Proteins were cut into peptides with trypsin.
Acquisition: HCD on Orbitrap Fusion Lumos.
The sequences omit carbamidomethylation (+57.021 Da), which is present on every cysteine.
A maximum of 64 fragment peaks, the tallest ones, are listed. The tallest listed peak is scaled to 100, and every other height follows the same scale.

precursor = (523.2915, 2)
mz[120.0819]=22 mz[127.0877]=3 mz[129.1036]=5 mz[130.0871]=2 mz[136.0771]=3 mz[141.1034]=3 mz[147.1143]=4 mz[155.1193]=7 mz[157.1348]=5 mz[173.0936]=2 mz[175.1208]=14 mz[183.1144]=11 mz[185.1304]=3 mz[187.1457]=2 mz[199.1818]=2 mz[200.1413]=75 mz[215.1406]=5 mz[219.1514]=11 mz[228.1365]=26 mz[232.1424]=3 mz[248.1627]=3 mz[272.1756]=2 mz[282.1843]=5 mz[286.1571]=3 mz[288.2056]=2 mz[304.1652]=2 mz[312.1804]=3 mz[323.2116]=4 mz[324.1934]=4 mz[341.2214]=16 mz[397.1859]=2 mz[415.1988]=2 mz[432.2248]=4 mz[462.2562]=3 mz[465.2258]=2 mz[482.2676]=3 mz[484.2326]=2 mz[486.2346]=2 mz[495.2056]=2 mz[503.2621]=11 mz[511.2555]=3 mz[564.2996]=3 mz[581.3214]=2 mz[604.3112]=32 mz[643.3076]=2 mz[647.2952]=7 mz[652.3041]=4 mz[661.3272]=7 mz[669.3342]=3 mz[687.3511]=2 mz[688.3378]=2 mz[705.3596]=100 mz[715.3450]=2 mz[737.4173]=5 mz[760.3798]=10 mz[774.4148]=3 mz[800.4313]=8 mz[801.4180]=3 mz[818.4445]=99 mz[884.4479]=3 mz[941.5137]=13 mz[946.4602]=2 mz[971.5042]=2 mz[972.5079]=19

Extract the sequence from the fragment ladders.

The precursor is at m/z 523.2915, its charge is 2+, and its neutral mass is 1044.568 Da.

Series: y; read from: C-terminus; start: water plus a proton (19.018):
y1 175.1208: +156.1030 = R
y2 304.1652: +129.0444 = E
y3 432.2248: +128.0596 = Q
y4 503.2621: +71.0373 = A
y5 604.3112: +101.0491 = T
y6 705.3596: +101.0484 = T
y7 818.4445: +113.0849 = L/I
MH+ - last y ion: 227.13 = tentatively A + R, or L/I + N, or Q + V, order unknown

b ions read from the N-terminal end; the starting point is a proton (1.007):
b2 228.1365: +227.1292 = tentatively A + R, or L/I + N, or Q + V, order unknown
b3 341.2214: +113.0849 = L/I

Putting the steps together: <gap 227.1292>LTTAQER. This is not a full sequence. L stands for leucine or isoleucine, which have the same mass.

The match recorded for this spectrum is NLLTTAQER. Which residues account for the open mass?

Gap 227.1292 -> NL (227.127)
Total: 1044.556 Da calculated, 1044.568 Da from the precursor.

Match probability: 0.99
Labelled peaks: internal-TA 173.0936, y1 175.1208, internal-LT-CO 187.1457, a2 200.1413, internal-LT 215.1406, b2 228.1365, y2-H2O 286.1571, y2 304.1652, b3-H2O 323.2116, b3-NH3 324.1934, b3 341.2214, y3-NH3 415.1988, y3 432.2248, y4-NH3 486.2346, y4 503.2621, y5 604.3112, y6-H2O 687.3511, y6-NH3 688.3378, y6 705.3596, y7-H2O 800.4313, y7-NH3 801.4180, y7 818.4445